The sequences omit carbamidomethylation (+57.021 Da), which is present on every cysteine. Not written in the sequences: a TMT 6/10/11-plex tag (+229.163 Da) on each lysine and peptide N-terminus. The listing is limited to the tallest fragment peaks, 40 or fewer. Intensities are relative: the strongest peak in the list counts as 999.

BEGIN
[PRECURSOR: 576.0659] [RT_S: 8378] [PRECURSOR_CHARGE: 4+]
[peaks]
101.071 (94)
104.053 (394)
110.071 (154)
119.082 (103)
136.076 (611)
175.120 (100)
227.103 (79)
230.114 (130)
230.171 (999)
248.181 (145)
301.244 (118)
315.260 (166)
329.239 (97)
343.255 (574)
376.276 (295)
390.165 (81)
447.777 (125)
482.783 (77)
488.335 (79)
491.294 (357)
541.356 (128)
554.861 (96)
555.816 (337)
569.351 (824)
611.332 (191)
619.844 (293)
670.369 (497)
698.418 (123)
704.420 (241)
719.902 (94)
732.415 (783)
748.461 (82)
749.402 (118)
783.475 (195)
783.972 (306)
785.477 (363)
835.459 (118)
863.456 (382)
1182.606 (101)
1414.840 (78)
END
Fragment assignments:
y1+: 376.276
y6++: 447.777
y7++: 491.294
y8++: 555.816
y9++: 619.844
y10++: 670.369
y11++: 719.902
b1+: 343.255
b3+: 569.351
b4+: 732.415
b5+: 863.456
y7-NH3++: 482.783
y9-NH3++: 611.332
a1+: 315.260
a3+: 541.356
a4+: 704.420
a5+: 835.459
PE internal: 227.103
TQ internal: 230.114
PEY internal: 390.165
immonium Q: 101.071
immonium M: 104.053
immonium H: 110.071
immonium Y: 136.076
tag ion: 230.171
Suggested sequence: LPEYMVTQESGPAHRK [very strong, 99%]
PTMs: only the fixed ones
Molecular formula: C96[13C]8H167N25[15N]2O29S
Error: -0.3 ppm
Intensity explained: 79%
Backbone bonds with an ion: 10 of 15
Protein's organism: Mus musculus
Observed mass: 2300.234 Da

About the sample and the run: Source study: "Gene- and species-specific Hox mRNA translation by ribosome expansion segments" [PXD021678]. The sample comes from Mus musculus. The sample: strain: C3H/10T1/2; material: cell lysate; extract: 4xS1m aptamer RNA pulldown, RNase A eluate. Protease used: trypsin. Instrument and fragmentation method: LTQ Orbitrap Elite, HCD.